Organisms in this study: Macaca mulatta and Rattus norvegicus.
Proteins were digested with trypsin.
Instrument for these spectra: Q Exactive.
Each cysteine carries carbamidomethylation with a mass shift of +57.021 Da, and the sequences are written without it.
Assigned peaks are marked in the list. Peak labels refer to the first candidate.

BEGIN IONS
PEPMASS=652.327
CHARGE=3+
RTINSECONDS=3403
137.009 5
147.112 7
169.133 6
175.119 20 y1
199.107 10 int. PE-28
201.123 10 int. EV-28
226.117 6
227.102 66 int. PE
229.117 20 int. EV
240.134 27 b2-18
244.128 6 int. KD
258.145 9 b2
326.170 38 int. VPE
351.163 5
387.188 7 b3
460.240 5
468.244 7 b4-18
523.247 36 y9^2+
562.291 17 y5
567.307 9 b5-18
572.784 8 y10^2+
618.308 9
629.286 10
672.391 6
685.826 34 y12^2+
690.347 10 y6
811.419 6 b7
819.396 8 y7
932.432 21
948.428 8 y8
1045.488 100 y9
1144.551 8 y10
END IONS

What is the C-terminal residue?
R, that is, arginine.

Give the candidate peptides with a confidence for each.
EKEVVPEVPEEQGSKDR
Match probability: 99%

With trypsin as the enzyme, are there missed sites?
The chain stayed uncut after K2 and K15, which makes 2.

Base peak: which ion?
The m/z 1045.488 peak is y9, meaning the last 9 residues (PEEQGSKDR), charge 1+.

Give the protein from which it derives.
Microtubule associated protein 1A (MAP1A, F6VXP6, Macaca mulatta), residues 778 to 794; the same sequence is also encoded elsewhere (other genes: 1).